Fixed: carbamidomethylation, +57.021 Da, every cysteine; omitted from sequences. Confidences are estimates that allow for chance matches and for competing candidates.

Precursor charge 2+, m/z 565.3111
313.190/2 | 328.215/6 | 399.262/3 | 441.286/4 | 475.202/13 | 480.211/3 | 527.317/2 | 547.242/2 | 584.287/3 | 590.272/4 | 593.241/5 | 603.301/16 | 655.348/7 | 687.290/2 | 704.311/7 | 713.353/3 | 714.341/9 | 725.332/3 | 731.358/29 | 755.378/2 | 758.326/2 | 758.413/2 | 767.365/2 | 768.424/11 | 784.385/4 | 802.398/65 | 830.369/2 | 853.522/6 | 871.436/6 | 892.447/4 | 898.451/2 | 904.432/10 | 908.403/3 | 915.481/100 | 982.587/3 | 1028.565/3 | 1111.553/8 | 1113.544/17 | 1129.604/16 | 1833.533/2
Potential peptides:
- TLLAQKPTEE 99%
Molecular formula: C49H84N12O18
Mass error: +4.4 ppm
Bonds covered: 7 of 9
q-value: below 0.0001
Neutral mass: 1128.608 Da
Peaks accounted for: 313.190 = int(LAQ); 328.215 = b6^2+; 399.262 = b4; 441.286 = int(LAQK); 475.202 = y4; 527.317 = b5; 603.301 = y5; 713.353 = y6-18; 714.341 = y6-17; 731.358 = y6; 784.385 = y7-18; 802.398 = y7; 853.522 = b8; 898.451 = y8-17; 915.481 = y8; 1028.565 = y9

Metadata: Sample organism: Phytophthora nicotianae. The sample: material: zoospore flagella membrane fraction; time: zoospore stage; medium: V8 liquid medium, then 2% water agar for 7 days, zoospores released in water; extract: membrane-enriched (Mem-PER), SDS-PAGE gel band in-gel tryptic digest. The digest was prepared with trypsin. Spectrometer: timsTOF Pro.